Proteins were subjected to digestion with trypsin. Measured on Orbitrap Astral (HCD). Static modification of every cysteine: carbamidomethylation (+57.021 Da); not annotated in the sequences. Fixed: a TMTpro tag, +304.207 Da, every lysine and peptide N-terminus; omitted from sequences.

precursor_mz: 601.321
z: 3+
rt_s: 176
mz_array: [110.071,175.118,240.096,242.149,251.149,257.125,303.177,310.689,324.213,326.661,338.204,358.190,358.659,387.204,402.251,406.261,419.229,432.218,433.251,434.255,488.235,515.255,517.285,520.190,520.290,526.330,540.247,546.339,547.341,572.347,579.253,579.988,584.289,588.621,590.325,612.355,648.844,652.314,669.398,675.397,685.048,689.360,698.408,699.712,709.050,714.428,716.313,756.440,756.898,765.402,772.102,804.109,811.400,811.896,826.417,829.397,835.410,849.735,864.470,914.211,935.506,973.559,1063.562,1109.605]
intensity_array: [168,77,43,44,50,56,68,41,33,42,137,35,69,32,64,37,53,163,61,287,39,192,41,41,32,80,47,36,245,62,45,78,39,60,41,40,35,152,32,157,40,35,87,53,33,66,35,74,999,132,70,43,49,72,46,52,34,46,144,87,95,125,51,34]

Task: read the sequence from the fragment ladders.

For the precursor at m/z 601.321 in charge state 3+, the neutral mass is 1800.941 Da.

y series (read from the C-terminus; start 19.018, water plus a proton):
y1 175.118: +156.100 = R
y2 303.177: +128.059 = Q
y3 432.218: +129.041 = E
y4 579.253: +147.035 = M(+15.99)
y5 716.313: +137.060 = H
y6 829.397: +113.084 = L/I
Difference between MH+ and the last y ion: 972.55 = a gap of unknown composition

The b series is read from the N-terminus and starts from a proton (1.007):
b1 434.255: +433.248 = E with the terminal +304.21
b2 547.341: +113.086 = L/I
b3 675.397: +128.056 = Q
b(n) 973.559: +298.162 = a gap of unknown composition

So far the sequence reads ELQ<298.162>LHM[Oxidation]EQR, with masses in place of the unread parts. L stands for leucine or isoleucine, which have the same mass.

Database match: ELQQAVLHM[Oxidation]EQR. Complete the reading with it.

298.162 = QAV (calculated 298.164)
Whole peptide: calculated 1800.948 Da, measured 1800.941.

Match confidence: secure, 99%
Peak labels: Imm-H at 110.071, y1 at 175.118, y2 at 303.177, y5-CH4SO^2 at 326.661, y5^2 at 358.659, a1 at 406.261, y3 at 432.218, b1 at 434.255, y4-CH4SO at 515.255, b2 at 547.341, y4 at 579.253, p-CH4SO^3 at 579.988, b8^2 at 612.355, y5-CH4SO at 652.314, b3 at 675.397, y5 at 716.313, y6-CH4SO at 765.402, y6 at 829.397, y7-CH4SO at 864.470, y8-CH4SO at 935.506, b6 at 973.559, y9-CH4SO at 1063.562